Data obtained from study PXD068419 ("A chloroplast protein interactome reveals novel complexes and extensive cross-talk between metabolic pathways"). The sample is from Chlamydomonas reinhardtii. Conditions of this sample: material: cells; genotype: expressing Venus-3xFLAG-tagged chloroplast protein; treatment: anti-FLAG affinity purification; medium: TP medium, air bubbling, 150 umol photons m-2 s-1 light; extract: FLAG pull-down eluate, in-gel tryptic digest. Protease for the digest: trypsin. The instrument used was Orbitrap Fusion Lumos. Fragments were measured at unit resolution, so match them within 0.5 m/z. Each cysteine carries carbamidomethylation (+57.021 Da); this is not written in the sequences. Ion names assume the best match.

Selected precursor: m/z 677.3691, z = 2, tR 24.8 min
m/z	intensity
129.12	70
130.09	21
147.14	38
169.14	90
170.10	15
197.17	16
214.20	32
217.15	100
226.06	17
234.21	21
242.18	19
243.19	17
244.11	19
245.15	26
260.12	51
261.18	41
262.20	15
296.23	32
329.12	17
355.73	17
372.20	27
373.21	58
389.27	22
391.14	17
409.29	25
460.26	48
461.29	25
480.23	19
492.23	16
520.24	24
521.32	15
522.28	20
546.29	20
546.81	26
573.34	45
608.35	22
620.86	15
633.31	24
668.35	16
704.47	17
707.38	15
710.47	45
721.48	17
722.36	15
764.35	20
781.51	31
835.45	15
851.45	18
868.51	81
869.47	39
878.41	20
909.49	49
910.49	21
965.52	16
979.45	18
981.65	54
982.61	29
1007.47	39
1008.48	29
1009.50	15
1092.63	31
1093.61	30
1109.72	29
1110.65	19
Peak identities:
147.14,y1 +K
389.27,y3 +QN
460.26,y4 +A
710.47,y6 +HL
355.73,y6 2+
781.51,y7 +A
868.51,y8 +S
981.65,y9 +I
1109.72,y10 +Q
620.86,y11 2+ +M
245.15,b2 +IM
373.21,b3 +Q
965.52,b9
129.12,y1-H2O
372.20,y3-NH3
851.45,y8-NH3
217.15,a2
573.34,y5 or b5
764.35,b7-NH3 or y7-NH3
668.35,precursor-H2O 2+
869.47,y8 iso1
982.61,y9 iso1
1110.65,y10 iso1
Candidate sequences: {"IMQISAHLAQNK": "very high, 99%"}
Modifications: none
Chemical formula: C58H100N18O17S
Theoretical neutral mass: 1352.7235 Da
Precursor mass error: +0.1 ppm
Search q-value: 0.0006
From protein: 30S ribosomal protein S15 (CHLRE_06g264300v5, A8HWZ8)
Position in protein: 71-82
Taxon: Chlamydomonas reinhardtii
Observed mass: 1352.724 Da